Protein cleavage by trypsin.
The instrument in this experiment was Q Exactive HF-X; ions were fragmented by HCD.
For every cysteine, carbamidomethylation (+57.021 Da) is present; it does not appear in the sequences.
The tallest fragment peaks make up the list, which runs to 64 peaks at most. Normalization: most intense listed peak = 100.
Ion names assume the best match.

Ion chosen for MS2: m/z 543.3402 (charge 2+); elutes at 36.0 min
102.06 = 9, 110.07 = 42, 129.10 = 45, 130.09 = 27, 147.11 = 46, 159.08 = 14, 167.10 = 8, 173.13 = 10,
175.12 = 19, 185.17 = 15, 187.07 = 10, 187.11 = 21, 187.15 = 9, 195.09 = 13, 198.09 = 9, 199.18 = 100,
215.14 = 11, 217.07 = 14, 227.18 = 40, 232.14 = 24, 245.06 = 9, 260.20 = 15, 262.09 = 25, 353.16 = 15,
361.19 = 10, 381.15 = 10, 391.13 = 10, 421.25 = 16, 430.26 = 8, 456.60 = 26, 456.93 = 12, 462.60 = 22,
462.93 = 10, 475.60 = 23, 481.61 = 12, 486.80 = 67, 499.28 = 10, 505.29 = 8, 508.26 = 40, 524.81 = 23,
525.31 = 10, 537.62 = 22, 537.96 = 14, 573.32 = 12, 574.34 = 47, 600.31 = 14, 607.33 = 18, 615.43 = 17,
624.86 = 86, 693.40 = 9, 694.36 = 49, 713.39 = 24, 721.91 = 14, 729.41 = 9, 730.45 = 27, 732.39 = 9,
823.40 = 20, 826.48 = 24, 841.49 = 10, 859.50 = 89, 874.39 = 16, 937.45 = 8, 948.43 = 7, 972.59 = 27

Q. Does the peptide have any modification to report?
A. Negative.

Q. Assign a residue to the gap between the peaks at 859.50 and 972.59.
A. The interval measures 113.09 and matches leucine or isoleucine (L/I), residue mass 113.08.

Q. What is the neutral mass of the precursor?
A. 1084.666 Da, the result of (m/z minus 1.00728) times 2.

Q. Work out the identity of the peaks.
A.
* 102.06 = imm(E)
* 129.10 = y1-H2O
* 130.09 = y1-NH3
* 147.11 = y1
* 199.18 = a2
* 227.18 = b2
* 260.20 = y2
* 421.25 = y7-H2O 2+
* 430.26 = y7 2+
* 486.80 = y8 2+
* 615.43 = y5
* 713.39 = b6
* 730.45 = y6
* 826.48 = b7
* 841.49 = y7-H2O
* 859.50 = y7
* 972.59 = y8

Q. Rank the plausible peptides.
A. ILEDKNIIK
How sure: 0.99
Probable second peptide in the scan: M[Oxidation]NESVFEGR, charge 2, m/z 542.75; its peaks: y1 175.12, y2 232.14, b2 262.09, y3 361.19, b3 391.13, y4 508.26, y5 607.33, y6 694.36, y7 823.40, y8 937.45